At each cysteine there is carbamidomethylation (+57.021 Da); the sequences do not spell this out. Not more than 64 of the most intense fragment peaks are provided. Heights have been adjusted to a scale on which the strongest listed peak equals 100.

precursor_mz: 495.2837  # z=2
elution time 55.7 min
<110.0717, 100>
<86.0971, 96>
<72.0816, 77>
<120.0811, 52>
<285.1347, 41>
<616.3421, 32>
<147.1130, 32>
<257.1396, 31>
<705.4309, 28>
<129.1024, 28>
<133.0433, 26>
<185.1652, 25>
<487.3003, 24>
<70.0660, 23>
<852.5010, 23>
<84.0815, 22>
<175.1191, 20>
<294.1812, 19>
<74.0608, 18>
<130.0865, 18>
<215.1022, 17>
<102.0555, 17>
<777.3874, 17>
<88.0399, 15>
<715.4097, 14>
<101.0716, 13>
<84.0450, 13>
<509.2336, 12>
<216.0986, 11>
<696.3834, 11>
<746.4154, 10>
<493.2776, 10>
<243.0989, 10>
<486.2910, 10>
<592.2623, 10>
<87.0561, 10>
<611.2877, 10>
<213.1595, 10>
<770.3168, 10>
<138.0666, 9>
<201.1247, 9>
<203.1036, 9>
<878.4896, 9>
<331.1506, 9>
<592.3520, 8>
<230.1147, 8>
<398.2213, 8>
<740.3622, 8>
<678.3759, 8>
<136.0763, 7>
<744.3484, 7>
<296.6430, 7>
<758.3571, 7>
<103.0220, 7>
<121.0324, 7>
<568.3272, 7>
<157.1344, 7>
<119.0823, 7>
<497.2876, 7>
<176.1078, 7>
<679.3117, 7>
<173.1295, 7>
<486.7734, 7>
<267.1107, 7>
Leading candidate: HFIVAQFK
Conf.: 99%
Other contenders: none found
Modified residues: none; Monoisotopic mass: 988.5494 Da; Bonds covered: 7 of 7; Taxon: Pristionchus pacificus; Observed mass: 988.553 Da; Order not fixed by the main ion series: none
Labelled peaks: 72.0816 -> imm. V, 84.0450 -> imm. Q-17, 84.0815 -> imm. K-17, 86.0971 -> imm. L/I, 101.0716 -> imm. Q, 110.0717 -> imm. H, 120.0811 -> imm. F, 129.1024 -> y1-18, 130.0865 -> y1-17, 147.1130 -> y1, 185.1652 -> int. IV-28, 213.1595 -> int. IV, 257.1396 -> a2, 285.1347 -> b2, 294.1812 -> y2, 398.2213 -> b3, 486.7734 -> p-17^2, 493.2776 -> y4, 497.2876 -> b4, 568.3272 -> b5, 592.3520 -> y5, 678.3759 -> b6-18, 696.3834 -> b6, 705.4309 -> y6, 852.5010 -> y7

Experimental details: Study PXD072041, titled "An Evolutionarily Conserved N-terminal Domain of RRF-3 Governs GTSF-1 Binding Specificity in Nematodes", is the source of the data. Species in the dataset: Caenorhabditis briggsae and Pristionchus pacificus. Sample conditions: material: whole animals (gravid adults); genotype: wild type; treatment: IgG control (rabbit IgG); time: adult; extract: immunoprecipitation. Digestion: trypsin. Spectra were recorded on Q Exactive Plus using HCD fragmentation.